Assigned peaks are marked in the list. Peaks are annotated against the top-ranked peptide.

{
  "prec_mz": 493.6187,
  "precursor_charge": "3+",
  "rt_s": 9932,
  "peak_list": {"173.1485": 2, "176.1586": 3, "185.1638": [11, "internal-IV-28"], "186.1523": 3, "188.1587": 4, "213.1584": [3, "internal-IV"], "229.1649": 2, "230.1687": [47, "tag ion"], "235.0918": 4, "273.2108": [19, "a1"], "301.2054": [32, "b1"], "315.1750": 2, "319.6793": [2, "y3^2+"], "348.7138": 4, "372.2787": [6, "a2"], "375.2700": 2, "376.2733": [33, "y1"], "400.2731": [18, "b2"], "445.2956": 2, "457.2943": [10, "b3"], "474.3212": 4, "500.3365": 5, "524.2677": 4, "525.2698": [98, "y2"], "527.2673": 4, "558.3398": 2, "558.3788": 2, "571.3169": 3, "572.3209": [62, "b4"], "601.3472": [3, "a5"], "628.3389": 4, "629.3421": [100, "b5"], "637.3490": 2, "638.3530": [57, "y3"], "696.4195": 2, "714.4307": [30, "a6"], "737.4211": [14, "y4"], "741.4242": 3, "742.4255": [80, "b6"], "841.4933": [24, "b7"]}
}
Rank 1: [TMT6plex]-AVGDGIVLC[Methylthio]K[TMT6plex]
Posterior probability: 0.99
Not ruled out: none close
Modified residues: a TMT 6/10/11-plex tag on the N-terminus, methylthio (MMTS) blocking on C9 and a TMT 6/10/11-plex tag on K10
Molecular formula: C59[13C]8H117N13[15N]2O17S2
Monoisotopic mass: 1477.8402 Da
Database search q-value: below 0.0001
Order not shown by the fragments: none

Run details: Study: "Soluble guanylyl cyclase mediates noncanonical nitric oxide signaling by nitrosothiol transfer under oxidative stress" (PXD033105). Species in the dataset: Mus musculus and Rattus norvegicus. Digest: trypsin. What were the spectra measured on? Q Exactive HF.